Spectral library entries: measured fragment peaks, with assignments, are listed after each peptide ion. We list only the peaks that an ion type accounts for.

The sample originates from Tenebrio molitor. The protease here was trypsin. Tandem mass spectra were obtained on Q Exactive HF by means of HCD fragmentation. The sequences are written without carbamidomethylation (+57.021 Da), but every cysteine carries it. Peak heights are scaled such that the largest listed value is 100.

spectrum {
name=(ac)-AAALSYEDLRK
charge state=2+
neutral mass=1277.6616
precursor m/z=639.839
# mz | intensity | Annotation
129.102 | 93 | y1-H2O
130.086 | 25 | y1-NH3
136.076 | 70 | imm Y
147.113 | 45 | y1
157.097 | 14 | a2
185.092 | 81 | b2
228.134 | 22 | a3
256.129 | 100 | b3
272.159 | 14 | ALS internal
369.215 | 16 | b4
416.298 | 32 | y3
455.733 | 14 | y7++
660.372 | 14 | y5
823.428 | 32 | y6
910.462 | 91 | y7
1023.548 | 36 | y8
1094.584 | 12 | y9
}
Confidence: 0.99

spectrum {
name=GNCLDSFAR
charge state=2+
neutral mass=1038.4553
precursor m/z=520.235
# mz | intensity | Annotation
112.087 | 12 | imm R-NH3
120.081 | 95 | imm F
133.043 | 37 | imm C(cam)
158.093 | 15 | y1-NH3
172.072 | 30 | b2
175.119 | 100 | y1
480.257 | 49 | y4
577.275 | 12 | y5-H2O
595.284 | 96 | y5
708.367 | 45 | y6
868.401 | 29 | y7
}
Confidence: 0.99

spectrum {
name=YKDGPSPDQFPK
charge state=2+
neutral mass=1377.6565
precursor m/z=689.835
# mz | intensity | Annotation
120.081 | 16 | imm F
129.102 | 100 | y1-H2O
130.087 | 11 | y1-NH3
136.075 | 19 | imm Y
147.113 | 17 | y1
226.153 | 10 | y2-H2O
244.165 | 36 | y2
292.165 | 10 | b2
407.194 | 6 | b3
608.299 | 11 | y11++
731.371 | 12 | y6
915.459 | 7 | y8
1087.502 | 21 | y10
}
Confidence: 0.99

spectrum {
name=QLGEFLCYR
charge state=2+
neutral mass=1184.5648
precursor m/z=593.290
# mz | intensity | Annotation
120.081 | 34 | imm F
133.043 | 5 | imm C(cam)
136.076 | 24 | imm Y
158.092 | 5 | y1-NH3
159.076 | 7 | GE-CO internal
175.119 | 28 | y1
187.071 | 45 | GE internal
214.155 | 39 | a2
224.139 | 20 | b2-H2O
225.123 | 15 | b2-NH3
233.165 | 9 | FL-CO internal
242.150 | 8 | b2
261.159 | 5 | FL internal
281.160 | 4 | b3-H2O
282.145 | 5 | b3-NH3
321.156 | 5 | y2-NH3
334.140 | 9 | GEF internal
338.182 | 15 | y2
410.204 | 7 | b4-H2O
411.187 | 12 | b4-NH3
481.185 | 9 | y3-NH3
498.213 | 42 | y3
584.281 | 36 | prec-H2O++
611.297 | 44 | y4
758.366 | 59 | y5
887.407 | 11 | y6
926.413 | 5 | y7-H2O
927.403 | 5 | y7-NH3
944.430 | 100 | y7
1057.510 | 11 | y8
}
Confidence: 0.99

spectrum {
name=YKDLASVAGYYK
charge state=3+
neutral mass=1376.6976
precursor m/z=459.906
# mz | intensity | Annotation
129.102 | 100 | y1-H2O
130.086 | 34 | y1-NH3
136.076 | 99 | imm Y
147.113 | 48 | y1
240.134 | 6 | ASV-H2O internal
258.144 | 8 | ASV internal
292.129 | 11 | AGY internal
292.166 | 8 | b2
310.176 | 27 | y2
473.239 | 7 | y3
530.262 | 24 | y4
601.296 | 37 | y5
660.339 | 9 | b6-H2O
678.344 | 8 | b6
700.373 | 6 | y6
}
Confidence: 0.99